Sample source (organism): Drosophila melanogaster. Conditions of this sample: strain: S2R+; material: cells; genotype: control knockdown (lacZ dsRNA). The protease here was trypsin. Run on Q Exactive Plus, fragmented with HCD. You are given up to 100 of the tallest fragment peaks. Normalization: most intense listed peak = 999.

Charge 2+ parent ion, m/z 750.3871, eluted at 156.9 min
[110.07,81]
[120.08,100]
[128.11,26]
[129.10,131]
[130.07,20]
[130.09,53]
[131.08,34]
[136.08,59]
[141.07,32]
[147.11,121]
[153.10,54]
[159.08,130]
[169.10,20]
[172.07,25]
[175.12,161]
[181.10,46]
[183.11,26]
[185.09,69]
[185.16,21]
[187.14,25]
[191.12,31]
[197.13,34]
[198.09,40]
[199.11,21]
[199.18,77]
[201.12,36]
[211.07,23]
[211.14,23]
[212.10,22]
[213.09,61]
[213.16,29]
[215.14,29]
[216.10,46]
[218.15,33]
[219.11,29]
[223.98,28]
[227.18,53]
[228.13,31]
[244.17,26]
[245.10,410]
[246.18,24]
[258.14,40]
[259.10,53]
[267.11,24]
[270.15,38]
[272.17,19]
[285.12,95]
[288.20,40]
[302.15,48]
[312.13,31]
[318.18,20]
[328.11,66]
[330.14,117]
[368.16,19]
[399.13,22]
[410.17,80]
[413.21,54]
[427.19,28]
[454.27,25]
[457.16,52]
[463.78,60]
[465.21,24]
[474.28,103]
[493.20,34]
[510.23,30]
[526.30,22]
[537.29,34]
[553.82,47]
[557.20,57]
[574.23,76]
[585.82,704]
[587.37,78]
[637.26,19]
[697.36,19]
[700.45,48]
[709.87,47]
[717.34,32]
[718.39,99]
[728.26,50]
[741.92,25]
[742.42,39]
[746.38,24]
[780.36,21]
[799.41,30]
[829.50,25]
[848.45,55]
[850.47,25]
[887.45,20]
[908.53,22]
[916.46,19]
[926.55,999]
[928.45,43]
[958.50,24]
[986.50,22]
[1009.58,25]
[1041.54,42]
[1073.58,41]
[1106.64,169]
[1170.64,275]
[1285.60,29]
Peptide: ASGNPM(ox)PEIIWIR, 99%
PTMs: oxidation on M6
Formula: C67H106N18O19S
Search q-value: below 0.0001
Measured neutral mass: 1498.760 Da
Stretches of unproven order: A1-S2
Peak identities: 131.08 -> a2; 141.07 -> b2-H2O; 159.08 -> b2; 172.07 -> GN internal; 175.12 -> y1; 198.09 -> b3-H2O; 199.18 -> II-CO internal; 212.10 -> NP internal; 216.10 -> b3; 227.18 -> II internal; 245.10 -> PM(ox) internal; 259.10 -> SGN internal; 288.20 -> y2; 302.15 -> a4; 312.13 -> b4-H2O; 330.14 -> b4; 410.17 -> b5-NH3; 427.19 -> b5; 463.78 -> y7 2+; 474.28 -> y3; 510.23 -> b6-CH4SO; 537.29 -> y8 2+; 553.82 -> y9-CH4SO 2+; 557.20 -> b6-NH3; 574.23 -> b6; 585.82 -> y9 2+; 587.37 -> y4; 697.36 -> PM(ox)PEII internal; 700.45 -> y5; 718.39 -> prec-CH4SO 2+; 829.50 -> y6; 908.53 -> y7-H2O; 926.55 -> y7; 1009.58 -> y8-CH4SO; 1073.58 -> y8; 1106.64 -> y9-CH4SO; 1170.64 -> y9